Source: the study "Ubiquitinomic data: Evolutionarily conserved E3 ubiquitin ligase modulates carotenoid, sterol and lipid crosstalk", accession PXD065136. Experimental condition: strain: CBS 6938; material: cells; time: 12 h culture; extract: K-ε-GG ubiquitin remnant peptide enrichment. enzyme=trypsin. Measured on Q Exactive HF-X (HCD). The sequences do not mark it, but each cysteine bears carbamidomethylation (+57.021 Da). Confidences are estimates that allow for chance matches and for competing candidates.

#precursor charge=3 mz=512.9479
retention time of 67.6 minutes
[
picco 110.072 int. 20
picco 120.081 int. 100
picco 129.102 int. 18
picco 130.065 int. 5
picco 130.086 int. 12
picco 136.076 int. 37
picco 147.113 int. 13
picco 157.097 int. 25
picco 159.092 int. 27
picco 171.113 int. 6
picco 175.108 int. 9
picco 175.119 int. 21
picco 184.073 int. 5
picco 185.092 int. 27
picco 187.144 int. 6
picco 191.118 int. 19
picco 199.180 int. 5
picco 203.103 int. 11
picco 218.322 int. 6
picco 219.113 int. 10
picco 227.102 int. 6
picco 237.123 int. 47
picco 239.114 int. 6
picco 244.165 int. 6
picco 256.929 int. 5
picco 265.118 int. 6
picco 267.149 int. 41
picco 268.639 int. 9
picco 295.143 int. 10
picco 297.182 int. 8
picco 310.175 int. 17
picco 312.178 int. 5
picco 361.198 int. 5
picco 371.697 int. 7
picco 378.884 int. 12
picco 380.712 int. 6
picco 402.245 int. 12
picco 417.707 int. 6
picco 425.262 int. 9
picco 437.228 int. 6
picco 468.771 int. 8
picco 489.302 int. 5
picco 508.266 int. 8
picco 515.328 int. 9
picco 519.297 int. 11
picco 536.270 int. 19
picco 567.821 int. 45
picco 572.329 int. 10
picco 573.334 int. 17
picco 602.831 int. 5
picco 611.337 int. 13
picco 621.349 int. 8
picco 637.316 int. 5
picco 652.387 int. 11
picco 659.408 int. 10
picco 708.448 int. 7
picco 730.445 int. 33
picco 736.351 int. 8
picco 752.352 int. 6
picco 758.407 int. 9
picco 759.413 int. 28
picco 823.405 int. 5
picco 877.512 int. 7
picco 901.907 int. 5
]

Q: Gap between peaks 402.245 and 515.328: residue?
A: The two peaks differ by 113.083; this matches leucine or isoleucine (L/I), residue mass 113.084.

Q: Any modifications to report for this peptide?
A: No, none to report.

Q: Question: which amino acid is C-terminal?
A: Arginine, written R.

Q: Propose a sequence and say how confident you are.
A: FAPSPTGNLHIGGLR (very strong, 99%)

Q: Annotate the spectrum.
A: 110.072 imm. H; 120.081 imm. F; 175.119 y1; 191.118 a2; 219.113 b2; 402.245 y4; 468.771 y9++; 515.328 y5; 519.297 y10++; 567.821 y11++; 611.337 y12++; 652.387 y6

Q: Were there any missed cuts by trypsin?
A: The peptide contains none.